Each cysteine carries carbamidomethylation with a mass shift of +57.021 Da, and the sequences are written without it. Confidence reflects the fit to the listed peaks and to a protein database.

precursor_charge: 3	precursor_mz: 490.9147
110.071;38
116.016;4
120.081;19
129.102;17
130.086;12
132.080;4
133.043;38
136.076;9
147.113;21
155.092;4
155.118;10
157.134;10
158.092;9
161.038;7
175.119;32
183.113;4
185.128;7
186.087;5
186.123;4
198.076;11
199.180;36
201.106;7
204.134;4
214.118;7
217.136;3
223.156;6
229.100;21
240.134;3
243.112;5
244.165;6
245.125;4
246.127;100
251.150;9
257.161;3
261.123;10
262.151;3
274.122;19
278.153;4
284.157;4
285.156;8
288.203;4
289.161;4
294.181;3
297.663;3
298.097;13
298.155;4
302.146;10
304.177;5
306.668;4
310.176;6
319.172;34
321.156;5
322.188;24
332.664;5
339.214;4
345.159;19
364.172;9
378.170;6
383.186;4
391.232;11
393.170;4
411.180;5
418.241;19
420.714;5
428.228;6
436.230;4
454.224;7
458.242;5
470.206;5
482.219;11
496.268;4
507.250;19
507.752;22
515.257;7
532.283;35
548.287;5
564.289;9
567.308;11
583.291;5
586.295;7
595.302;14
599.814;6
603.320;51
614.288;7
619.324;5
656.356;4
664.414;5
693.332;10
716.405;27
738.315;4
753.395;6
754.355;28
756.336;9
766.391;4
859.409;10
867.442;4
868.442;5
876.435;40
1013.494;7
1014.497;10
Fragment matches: 175.119 [y1 +R], 262.151 [y2 +S], 319.172 [y3 +G], 418.241 [y4 +V], 532.283 [y5 +N], 603.320 [y6 +A], 716.405 [y7 +I], 876.435 [y8 +C], 1013.494 [y9 +H], 507.250 [y9++], 274.122 [b2 +CL], 345.159 [b3 +A], 458.242 [b4 +L], 595.302 [b5 +H], 298.155 [b5++], 378.170 [b6++ +C], 158.092 [y1-NH3], 245.125 [y2-NH3], 302.146 [y3-NH3], 515.257 [y5-NH3], 586.295 [y6-NH3], 859.409 [y8-NH3], 133.043 [a1], 246.127 [a2], 567.308 [a5], 157.134 [internal LA-CO], 185.128 [internal LA], 186.087 [internal AN], 186.123 [internal NV-CO], 214.118 [internal NV], 223.156 [internal LH-CO], 251.150 [internal LH], 285.156 [internal ANV], 298.097 [internal HC], 322.188 [internal ALH], 411.180 [internal LHC], 482.219 [internal ALHC], 110.071 [imm(H)], 507.752 [y9++ 13C]
Ranking:
1. CLALHCIANVGSR - 99%
Mods: only the fixed ones
Molecular formula: C60H103N21O18S2
Calculated monoisotopic mass: 1469.7231 Da
Precursor mass error: -0.6 ppm
Share of listed intensity explained: 61%
Cleavages seen: 11 of 12
From protein: AP-2 complex subunit alpha-1 (AP2A1, O95782)
Residues: 129-141
Organism: Homo sapiens
Precursor neutral mass: 1469.722 Da

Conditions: Sample origin: Homo sapiens. Sample details: clinical group: histologically normal; time: adult; material: frontal cortex; extract: basic reversed-phase peptide fractionation; method: basic reversed-phase fractionation, LTQ Orbitrap Elite; fraction: 20. Fragmentation | HCD.